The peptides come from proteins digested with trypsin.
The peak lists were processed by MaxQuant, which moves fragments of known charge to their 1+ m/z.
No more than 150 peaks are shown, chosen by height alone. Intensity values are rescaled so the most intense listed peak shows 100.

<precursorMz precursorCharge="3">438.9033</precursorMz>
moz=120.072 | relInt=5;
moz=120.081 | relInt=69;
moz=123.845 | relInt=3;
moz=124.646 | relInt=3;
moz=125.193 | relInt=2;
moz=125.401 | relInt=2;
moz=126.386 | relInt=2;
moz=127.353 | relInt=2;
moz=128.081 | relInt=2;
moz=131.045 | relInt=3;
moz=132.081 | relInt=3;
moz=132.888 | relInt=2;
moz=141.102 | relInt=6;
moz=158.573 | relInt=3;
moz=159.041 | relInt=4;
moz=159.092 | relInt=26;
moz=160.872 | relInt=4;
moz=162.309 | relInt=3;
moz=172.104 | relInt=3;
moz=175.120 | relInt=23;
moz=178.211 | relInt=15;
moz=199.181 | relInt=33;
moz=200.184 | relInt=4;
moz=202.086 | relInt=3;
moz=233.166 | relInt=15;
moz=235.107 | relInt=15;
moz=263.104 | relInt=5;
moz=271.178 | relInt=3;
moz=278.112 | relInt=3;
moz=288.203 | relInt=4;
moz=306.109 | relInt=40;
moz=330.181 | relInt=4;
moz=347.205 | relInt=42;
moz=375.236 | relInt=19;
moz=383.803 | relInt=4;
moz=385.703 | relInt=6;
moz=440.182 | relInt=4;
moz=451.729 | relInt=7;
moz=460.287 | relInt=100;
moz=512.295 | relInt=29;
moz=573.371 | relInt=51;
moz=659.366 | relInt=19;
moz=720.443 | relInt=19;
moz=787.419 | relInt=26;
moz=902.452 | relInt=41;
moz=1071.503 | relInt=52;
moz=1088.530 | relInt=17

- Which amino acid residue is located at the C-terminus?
  R, that is, arginine.

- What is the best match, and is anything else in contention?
  LLWDQFHSLR
Estimated confidence: confident, 99%
Alternative assignments: none

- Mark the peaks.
  immonium F 120.081; immonium W 159.092; y1 175.120; a2 199.181; a2 isotope 200.184; y2-NH3 271.178; y2 288.203; y5++ 330.181; y3 375.236; y6-NH3++ 385.703; y7++ 451.729; y4 512.295; y5 659.366; y6 787.419; y7 902.452; y8-NH3 1071.503; y8 1088.530

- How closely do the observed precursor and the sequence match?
  The theoretical value, m/z 438.9033, yields a relative error of 0.0 ppm.